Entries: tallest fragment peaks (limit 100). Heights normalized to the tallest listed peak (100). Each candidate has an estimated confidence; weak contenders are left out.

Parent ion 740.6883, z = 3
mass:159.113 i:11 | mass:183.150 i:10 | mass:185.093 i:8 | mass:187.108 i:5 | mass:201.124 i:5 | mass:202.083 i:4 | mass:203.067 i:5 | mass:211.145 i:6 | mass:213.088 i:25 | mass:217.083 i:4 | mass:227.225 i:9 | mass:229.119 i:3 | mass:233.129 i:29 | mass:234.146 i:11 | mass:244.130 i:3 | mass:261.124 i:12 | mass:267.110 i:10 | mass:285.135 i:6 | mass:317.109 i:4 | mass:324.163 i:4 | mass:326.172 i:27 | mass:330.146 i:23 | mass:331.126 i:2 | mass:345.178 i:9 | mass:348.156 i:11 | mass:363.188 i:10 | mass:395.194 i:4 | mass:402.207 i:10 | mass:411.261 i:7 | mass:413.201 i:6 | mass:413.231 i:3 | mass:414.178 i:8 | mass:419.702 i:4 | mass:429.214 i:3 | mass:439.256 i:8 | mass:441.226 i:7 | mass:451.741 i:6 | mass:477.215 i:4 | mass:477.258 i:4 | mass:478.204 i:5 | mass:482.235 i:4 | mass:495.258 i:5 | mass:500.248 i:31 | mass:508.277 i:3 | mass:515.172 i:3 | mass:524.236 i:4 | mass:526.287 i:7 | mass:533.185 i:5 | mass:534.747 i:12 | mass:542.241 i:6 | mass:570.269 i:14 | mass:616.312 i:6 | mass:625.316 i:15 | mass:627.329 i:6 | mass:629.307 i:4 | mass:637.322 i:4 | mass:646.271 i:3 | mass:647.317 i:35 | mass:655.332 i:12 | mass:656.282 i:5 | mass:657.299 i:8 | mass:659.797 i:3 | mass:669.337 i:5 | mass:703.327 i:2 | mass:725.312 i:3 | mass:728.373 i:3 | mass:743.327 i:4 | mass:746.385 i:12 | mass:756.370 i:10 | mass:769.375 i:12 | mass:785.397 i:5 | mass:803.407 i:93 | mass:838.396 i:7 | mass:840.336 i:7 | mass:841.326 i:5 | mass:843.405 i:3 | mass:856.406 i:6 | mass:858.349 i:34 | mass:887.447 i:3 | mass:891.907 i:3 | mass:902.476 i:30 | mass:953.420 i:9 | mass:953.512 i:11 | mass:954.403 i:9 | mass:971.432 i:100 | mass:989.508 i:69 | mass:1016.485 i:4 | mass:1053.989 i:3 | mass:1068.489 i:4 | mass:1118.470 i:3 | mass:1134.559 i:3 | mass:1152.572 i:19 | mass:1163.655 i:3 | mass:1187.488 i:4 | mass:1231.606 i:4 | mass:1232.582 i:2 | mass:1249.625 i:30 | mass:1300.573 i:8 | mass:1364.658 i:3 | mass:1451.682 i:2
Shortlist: {"IPDLSENSDPYSVGVFHESK": "99%"}
Modified residues: none; Monoisotopic mass: 2219.0382 Da; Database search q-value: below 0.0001; Precursor neutral mass: 2219.043 Da; Stretches of unproven order: S19-K20
Peaks accounted for:
int. SV-CO: 159.11
a2: 183.15
int. PD-CO: 185.09
int. SV: 187.11
int. LS: 201.12
int. NS: 202.08
int. SD: 203.07
b2: 211.15
int. PD: 213.09
int. SE: 217.08
int. DL: 229.12
int. PY-CO: 233.13
y2: 234.15
int. SVG: 244.13
int. PY: 261.12
int. HE: 267.11
int. FH: 285.14
int. NSD: 317.11
y5++: 324.16
b3: 326.17
int. PYS-H2O: 330.15
int. SEN: 331.13
y3-H2O: 345.18
int. PYS: 348.16
y3: 363.19
y7++: 402.21
a4: 411.26
int. PDLS: 413.20
int. FHE: 414.18
b4: 439.26
int. GVFH: 441.23
y8++: 451.74
y4-H2O: 482.24
y9++: 495.26
y4: 500.25
b5-H2O: 508.28
b5: 526.29
y11-H2O++: 616.31
y11++: 625.32
y5-H2O: 629.31
b6-H2O: 637.32
y5: 647.32
b6: 655.33
y6-H2O: 728.37
y6: 746.39
b7: 769.38
y7-H2O: 785.40
y7: 803.41
b8-H2O: 838.40
b8: 856.41
y8: 902.48
b9-H2O: 953.42
b9-NH3: 954.40
b9: 971.43
y9: 989.51
y19++: 1053.99
b10: 1068.49
y10-H2O: 1134.56
y10: 1152.57
y11-H2O: 1231.61
y11: 1249.63
b12-H2O: 1300.57
y12: 1364.66
y13: 1451.68

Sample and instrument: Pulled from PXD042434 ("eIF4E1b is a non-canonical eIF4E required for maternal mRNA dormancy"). The biological source of the sample is Danio rerio. The protein sample was treated with trypsin for digestion. Fragmentation method: HCD.